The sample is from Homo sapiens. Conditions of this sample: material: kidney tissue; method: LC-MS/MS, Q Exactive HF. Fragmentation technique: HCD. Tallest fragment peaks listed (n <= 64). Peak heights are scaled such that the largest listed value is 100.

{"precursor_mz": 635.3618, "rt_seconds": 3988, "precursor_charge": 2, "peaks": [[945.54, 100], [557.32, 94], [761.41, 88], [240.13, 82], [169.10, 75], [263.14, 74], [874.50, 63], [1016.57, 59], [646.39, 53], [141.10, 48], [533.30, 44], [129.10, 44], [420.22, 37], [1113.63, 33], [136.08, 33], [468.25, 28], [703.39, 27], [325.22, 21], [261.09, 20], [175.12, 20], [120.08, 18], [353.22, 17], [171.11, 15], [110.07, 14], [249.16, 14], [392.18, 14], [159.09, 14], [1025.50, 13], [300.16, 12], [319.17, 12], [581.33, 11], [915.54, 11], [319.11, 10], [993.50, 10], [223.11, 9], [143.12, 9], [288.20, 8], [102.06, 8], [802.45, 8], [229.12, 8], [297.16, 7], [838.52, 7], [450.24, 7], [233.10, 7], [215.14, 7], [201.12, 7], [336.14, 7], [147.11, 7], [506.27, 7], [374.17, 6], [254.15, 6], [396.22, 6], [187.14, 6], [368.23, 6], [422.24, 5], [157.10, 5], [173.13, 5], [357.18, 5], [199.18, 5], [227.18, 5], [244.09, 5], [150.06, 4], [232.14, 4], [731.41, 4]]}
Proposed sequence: GVPAALDLITSGR - 99%
Modified residues: none
Molecular formula: C55H96N16O18
Calculated mass: 1268.7089 Da
Intensity explained: 69%
Bonds covered: 11 of 12
Organism: Homo sapiens
Neutral mass: 1268.709 Da
Fragment assignments: 129.10 (a2); 141.10 (internal PA-28); 157.10 (b2); 169.10 (internal PA); 175.12 (y1); 187.14 (internal IT-28); 199.18 (internal LI-28); 201.12 (internal LD-28); 215.14 (internal IT); 227.18 (internal LI); 229.12 (internal LD); 232.14 (y2); 240.13 (internal PAA); 254.15 (b3); 300.16 (internal ALD); 319.17 (y3); 353.22 (internal PAAL); 368.23 (a5); 396.22 (b5); 420.22 (y4); 468.25 (internal PAALD); 533.30 (y5); 557.32 (y11^2); 581.33 (internal PAALDL); 646.39 (y6); 761.41 (y7); 874.50 (y8); 945.54 (y9); 1016.57 (y10); 1113.63 (y11)